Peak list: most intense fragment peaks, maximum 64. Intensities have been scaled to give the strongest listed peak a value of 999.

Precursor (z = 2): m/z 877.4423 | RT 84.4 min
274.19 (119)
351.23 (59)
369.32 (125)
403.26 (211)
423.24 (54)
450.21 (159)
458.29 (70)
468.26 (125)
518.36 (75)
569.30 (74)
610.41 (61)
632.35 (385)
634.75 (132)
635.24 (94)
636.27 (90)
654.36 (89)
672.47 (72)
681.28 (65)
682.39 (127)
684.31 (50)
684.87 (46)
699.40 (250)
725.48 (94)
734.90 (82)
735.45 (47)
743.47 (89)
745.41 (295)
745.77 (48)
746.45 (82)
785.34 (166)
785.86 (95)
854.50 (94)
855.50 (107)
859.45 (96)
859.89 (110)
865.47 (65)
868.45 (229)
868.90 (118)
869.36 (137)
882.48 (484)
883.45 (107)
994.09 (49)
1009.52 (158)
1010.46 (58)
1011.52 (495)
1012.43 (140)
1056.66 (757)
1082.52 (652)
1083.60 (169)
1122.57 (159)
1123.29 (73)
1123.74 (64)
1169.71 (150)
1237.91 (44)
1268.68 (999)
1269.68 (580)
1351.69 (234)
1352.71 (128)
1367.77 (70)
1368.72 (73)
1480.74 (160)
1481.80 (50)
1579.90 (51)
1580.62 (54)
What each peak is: 274.19 [y2+]; 369.32 [b4-H2O+]; 403.26 [y3+]; 458.29 [a5+]; 468.26 [b5-H2O+]; 518.36 [y4+]; 632.35 [y5+]; 634.75 [y10++]; 654.36 [b6-H2O+]; 672.47 [b6+]; 684.31 [y11++]; 725.48 [b7-H2O+]; 734.90 [y12++]; 743.47 [b7+]; 745.41 [y6+]; 785.34 [y13++]; 854.50 [b8-H2O+]; 865.47 [y7-NH3+]; 868.45 [precursor-H2O++]; 882.48 [y7+]; 883.45 [y7+ isotope]; 1009.52 [b9+]; 1010.46 [b9+ isotope]; 1011.52 [y8+]; 1012.43 [y8+ isotope]; 1082.52 [y9+]; 1083.60 [y9+ isotope]; 1122.57 [b10+]; 1268.68 [y10+]; 1269.68 [y10+ isotope]; 1351.69 [b12+]; 1352.71 [b12+ isotope]; 1367.77 [y11+]; 1368.72 [y11+ isotope]; 1480.74 [b13+]; 1481.80 [b13+ isotope]; 1579.90 [b14+]
Ranking:
* ALTTVWAEHLNDEVR - very strong, 99%
Modified residues: none; Elemental formula: C77H120N22O25; Error: -5.4 ppm; Cleavages seen: 13 of 14; From protein: 60S ribosomal protein L3 (AB1Y20_021174, A0AB34JLI9); Location: 101-115; Organism: Prymnesium parvum

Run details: This sample is of Prymnesium parvum origin. Conditions of this sample: strain: 12B1; material: lyophilized cell pellet; extract: tryptic peptides (urea/SDS lysate). enzyme=trypsin. Spectra were acquired by CID fragmentation; the instrument was Orbitrap Fusion. Fragment masses are of low resolution, good to about 0.5 m/z.